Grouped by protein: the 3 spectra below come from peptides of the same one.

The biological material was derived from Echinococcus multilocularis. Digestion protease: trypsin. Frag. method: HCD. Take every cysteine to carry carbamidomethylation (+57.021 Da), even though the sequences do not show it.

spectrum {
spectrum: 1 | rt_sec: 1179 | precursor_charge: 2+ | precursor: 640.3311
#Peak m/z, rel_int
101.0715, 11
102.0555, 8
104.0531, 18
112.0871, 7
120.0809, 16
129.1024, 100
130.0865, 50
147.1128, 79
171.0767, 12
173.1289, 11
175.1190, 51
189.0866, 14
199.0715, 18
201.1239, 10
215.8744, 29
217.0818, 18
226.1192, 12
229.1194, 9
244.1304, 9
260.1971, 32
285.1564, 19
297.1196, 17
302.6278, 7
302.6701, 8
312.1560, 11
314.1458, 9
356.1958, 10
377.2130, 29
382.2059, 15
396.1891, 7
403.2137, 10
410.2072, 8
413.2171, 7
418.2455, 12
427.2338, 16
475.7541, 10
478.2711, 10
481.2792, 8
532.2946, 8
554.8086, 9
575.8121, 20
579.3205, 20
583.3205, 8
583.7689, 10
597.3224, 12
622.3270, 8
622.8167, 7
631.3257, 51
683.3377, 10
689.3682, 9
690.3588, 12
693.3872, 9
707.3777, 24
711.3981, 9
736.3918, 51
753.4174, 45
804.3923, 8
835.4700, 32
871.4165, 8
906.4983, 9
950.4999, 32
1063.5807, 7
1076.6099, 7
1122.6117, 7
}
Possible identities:
1. ESLDKQTSMLK [99%]
Fragment assignments: {"y1+": 147.11, "y2+": 260.20, "y4+": 478.27, "y5+": 579.32, "y6+": 707.38, "y7+": 835.47, "y7++": 418.25, "y8+": 950.50, "y8++": 475.75, "y9+": 1063.58, "y9++": 532.29, "y10++": 575.81, "b2+": 217.08, "y1-H2O+": 129.10, "y1-NH3+": 130.09, "y6-H2O+": 689.37, "y6-NH3+": 690.36, "b2-H2O+": 199.07, "b3-H2O+": 312.16, "b6-H2O+": 683.34, "b8-H2O+": 871.42, "a1+": 102.06, "a2+": 189.09, "precursor-H2O++": 631.33, "internal SL-CO": 173.13, "internal SL": 201.12, "internal LD": 229.12, "internal DK": 244.13, "Q immonium": 101.07, "M immonium": 104.05}
Apparently also in the isolation window: LGNAAVPPRPMR (2+), giving y1+ 175.12, b3+ 285.16, b4+ 356.20, y3+ 403.21, b5+ 427.23, y6+ 753.42

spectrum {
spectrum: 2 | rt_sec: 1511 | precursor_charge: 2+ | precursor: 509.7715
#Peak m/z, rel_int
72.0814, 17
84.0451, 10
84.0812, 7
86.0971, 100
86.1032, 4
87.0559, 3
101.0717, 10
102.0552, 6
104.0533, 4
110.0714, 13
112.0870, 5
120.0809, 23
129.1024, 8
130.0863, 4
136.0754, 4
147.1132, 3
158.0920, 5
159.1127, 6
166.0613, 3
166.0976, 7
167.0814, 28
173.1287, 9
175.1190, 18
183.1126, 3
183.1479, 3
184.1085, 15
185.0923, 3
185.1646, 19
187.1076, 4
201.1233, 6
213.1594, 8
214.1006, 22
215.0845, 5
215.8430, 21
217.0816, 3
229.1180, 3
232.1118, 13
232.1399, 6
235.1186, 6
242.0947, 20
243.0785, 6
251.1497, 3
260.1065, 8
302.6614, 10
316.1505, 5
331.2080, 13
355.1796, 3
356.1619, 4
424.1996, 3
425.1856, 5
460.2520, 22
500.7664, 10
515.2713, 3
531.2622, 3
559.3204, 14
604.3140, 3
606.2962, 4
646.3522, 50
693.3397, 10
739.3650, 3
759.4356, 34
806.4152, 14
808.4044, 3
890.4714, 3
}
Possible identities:
1. QMISVEVGR [99%]
Fragment assignments: {"y1+": 175.12, "y2+": 232.14, "y3+": 331.21, "y4+": 460.25, "y5+": 559.32, "y6+": 646.35, "y7+": 759.44, "y8+": 890.47, "b2+": 260.11, "y1-NH3+": 158.09, "b2-H2O+": 242.09, "b2-NH3+": 243.08, "b3-H2O+": 355.18, "b3-NH3+": 356.16, "a1+": 101.07, "a2+": 232.11, "precursor-H2O++": 500.77, "internal SV-CO": 159.11, "internal IS-CO": 173.13, "internal IS-H2O": 183.11, "internal SV": 187.11, "internal IS": 201.12, "internal VE": 229.12, "internal SVE": 316.15, "V immonium": 72.08, "E-H2O immonium": 84.05, "L/I immonium": 86.10, "E immonium": 102.06, "M immonium": 104.05, "R-NH3 immonium": 112.09}

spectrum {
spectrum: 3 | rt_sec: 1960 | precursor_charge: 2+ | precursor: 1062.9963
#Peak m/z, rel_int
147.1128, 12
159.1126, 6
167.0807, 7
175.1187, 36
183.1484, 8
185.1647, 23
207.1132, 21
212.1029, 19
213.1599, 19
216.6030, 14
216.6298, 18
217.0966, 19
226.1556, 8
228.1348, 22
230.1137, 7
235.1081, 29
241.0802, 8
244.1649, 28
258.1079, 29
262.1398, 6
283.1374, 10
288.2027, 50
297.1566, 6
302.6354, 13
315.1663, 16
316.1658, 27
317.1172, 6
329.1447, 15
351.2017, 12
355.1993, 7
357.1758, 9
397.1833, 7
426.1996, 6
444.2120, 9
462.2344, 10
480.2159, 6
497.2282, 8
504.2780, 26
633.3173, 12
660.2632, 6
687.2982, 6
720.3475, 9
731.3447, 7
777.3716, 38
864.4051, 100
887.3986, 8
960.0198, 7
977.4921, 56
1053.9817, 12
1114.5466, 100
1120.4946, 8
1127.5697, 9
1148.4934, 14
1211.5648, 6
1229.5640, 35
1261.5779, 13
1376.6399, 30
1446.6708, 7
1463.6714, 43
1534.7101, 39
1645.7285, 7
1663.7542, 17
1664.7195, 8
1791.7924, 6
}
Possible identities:
1. FSVQEASFDHLSGSESELR [99%]
Fragment assignments: {"y1+": 175.12, "y2+": 288.20, "y4+": 504.28, "y5+": 633.32, "y6+": 720.35, "y7+": 777.37, "y8+": 864.41, "y9+": 977.49, "y10+": 1114.55, "y11+": 1229.56, "y12+": 1376.64, "y13+": 1463.67, "y14+": 1534.71, "y15+": 1663.75, "b2+": 235.11, "b4+": 462.23, "b10+": 1148.49, "b11+": 1261.58, "y11-H2O+": 1211.56, "y15-H2O+": 1645.73, "y16-H2O++": 887.40, "b2-H2O+": 217.10, "b3-H2O+": 316.17, "a2+": 207.11, "precursor-H2O++": 1053.98, "internal VQ": 228.13, "internal QE-CO": 230.11, "internal QE": 258.11, "internal SVQ-H2O": 297.16, "internal SVQ": 315.17, "internal QEA": 329.14, "internal VQE": 357.18}

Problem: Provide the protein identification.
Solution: Programmed cell death 6 interacting protein (EmuJ_000997550, A0A068YG08).

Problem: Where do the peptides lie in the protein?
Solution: QMISVEVGR (372-380), FSVQEASFDHLSGSESELR (511-529), ESLDKQTSMLK (622-632).

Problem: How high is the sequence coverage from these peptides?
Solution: Residue count: 39 covered of 813 total (5%).